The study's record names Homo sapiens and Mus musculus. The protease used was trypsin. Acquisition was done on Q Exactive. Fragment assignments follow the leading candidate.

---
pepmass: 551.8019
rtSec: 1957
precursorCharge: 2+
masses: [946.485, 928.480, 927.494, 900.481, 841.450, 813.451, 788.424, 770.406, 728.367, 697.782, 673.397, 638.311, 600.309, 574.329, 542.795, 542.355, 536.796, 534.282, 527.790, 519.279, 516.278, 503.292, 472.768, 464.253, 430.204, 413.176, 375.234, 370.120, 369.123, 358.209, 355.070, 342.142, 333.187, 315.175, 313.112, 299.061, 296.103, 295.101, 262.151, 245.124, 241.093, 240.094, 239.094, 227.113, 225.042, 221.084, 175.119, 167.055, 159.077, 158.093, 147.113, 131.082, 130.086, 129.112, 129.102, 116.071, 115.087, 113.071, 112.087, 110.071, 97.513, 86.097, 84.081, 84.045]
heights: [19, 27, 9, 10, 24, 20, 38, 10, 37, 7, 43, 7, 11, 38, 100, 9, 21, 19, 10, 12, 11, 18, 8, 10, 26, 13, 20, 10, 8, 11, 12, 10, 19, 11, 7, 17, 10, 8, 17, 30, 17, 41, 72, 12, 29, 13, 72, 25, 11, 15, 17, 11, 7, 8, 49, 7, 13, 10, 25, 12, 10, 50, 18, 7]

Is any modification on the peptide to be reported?
None to report.

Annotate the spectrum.
y1 +R at 175.119, y2 +S at 262.151, y3 +L at 375.234, y4 +Q at 503.292, y5 +A at 574.329, y6 +V at 673.397, y7 +D at 788.424, y8++ +R at 472.768, y9++ +S at 516.278, b2 +AS at 159.077, b3 +R at 315.175, b4 +D at 430.204, b6 +VA at 600.309, b7 +Q at 728.367, b8 +L at 841.450, b9 +S at 928.480, y1-NH3 at 158.093, y2-NH3 at 245.124, y3-NH3 at 358.209, y7-H2O at 770.406, y8-NH3 at 927.494, y8-NH3++ at 464.253, b4-NH3 at 413.176, a2 at 131.082, a8 at 813.451, a9 at 900.481, precursor-H2O++ at 542.795, imm Q-NH3 at 84.045, imm L/I at 86.097, imm R-NH3 at 112.087, imm R at 129.112

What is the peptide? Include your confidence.
1. ASRDVAQLSR, probability 0.99